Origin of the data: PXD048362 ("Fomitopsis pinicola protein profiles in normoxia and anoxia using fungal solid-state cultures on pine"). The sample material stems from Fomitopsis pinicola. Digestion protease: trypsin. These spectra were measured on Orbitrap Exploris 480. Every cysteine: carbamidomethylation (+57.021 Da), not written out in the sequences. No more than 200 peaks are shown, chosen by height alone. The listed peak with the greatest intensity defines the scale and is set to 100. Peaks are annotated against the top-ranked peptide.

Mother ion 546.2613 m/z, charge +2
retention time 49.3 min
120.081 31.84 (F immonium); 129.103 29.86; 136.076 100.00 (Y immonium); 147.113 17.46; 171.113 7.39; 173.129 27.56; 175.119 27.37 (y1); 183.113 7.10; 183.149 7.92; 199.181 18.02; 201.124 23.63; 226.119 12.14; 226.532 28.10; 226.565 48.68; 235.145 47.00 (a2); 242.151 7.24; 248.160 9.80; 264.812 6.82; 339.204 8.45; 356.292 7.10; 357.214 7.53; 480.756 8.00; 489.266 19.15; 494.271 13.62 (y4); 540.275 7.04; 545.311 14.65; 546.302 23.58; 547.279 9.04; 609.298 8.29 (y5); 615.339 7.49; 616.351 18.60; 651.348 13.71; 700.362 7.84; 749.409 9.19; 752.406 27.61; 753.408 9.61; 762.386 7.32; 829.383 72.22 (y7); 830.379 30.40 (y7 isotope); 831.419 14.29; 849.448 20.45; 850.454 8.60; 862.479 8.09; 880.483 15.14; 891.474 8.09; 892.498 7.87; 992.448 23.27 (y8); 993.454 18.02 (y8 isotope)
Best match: VYGYDFTAR (prob. 99%)
Mods: none
Chemical formula: C51H70N12O15
Precursor error: -0.3 ppm
Share of listed intensity explained: 41%
Observed mass: 1090.508 Da